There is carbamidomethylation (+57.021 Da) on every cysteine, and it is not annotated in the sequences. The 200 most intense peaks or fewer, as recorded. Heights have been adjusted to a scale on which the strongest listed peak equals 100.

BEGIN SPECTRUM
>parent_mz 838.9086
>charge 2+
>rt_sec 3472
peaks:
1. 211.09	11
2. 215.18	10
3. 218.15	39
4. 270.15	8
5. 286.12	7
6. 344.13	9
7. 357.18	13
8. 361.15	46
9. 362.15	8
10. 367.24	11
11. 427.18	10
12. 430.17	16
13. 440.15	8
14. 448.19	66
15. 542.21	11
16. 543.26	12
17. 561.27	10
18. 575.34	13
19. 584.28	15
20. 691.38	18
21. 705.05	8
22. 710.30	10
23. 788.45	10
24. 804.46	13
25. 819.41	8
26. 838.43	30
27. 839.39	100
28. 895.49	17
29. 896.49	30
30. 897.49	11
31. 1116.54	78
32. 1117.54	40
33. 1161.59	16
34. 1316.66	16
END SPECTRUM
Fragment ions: 575.34 y5 | 819.41 y7 | 1116.54 y10 | 1316.66 y12 | 361.15 b2 | 448.19 b3 | 561.27 b4 | 344.13 b2-NH3 | 430.17 b3-H2O | 543.26 b4-H2O | 542.21 internal PAEED | 362.15 b2 M+1 | 1117.54 y10 M+1
Top candidate: K[Lactyl]CSLPAEEDSVLEK
ID confidence: low
Other contenders: none close

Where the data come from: Sample origin: Homo sapiens. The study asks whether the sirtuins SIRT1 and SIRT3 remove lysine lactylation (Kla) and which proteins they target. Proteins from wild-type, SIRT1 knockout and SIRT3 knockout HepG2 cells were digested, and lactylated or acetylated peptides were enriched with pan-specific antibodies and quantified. The sample: strain: HepG2; material: cells; health: hepatoblastoma; genotype: SIRT1 knockout; extract: lysine lactylation peptide enrichment (pan anti-Kla). Enzyme used for proteolysis: trypsin. Mass spectrometer: Q Exactive HF. Fragmentation method: HCD.